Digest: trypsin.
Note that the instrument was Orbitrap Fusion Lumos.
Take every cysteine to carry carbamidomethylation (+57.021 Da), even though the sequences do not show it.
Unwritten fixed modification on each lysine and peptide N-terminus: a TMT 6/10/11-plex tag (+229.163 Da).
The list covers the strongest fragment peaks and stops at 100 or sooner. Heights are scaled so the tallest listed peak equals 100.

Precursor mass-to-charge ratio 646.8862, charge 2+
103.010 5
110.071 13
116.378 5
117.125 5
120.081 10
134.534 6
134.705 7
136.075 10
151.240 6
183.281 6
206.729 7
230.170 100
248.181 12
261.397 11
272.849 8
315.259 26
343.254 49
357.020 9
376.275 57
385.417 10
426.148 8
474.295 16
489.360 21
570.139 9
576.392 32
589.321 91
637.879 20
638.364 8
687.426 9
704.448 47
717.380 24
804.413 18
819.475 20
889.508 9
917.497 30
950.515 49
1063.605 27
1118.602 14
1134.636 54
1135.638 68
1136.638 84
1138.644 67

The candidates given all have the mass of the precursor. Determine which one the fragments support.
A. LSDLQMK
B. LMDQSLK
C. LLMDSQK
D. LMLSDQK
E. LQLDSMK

B
b and y ions matched to peaks: 4 for A, 12 for B, 4 for C, 6 for D and 4 for E.

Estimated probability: 0.99
Fragment ions:
whole tag	230.170
a1	315.259
b1	343.254
y1	376.275
b2	474.295
y2	489.360
y3	576.392
b3	589.321
parent-H2O 2+	637.879
y4-NH3	687.426
y4	704.448
b4	717.380
b5	804.413
y5	819.475
b6	917.497
y6	950.515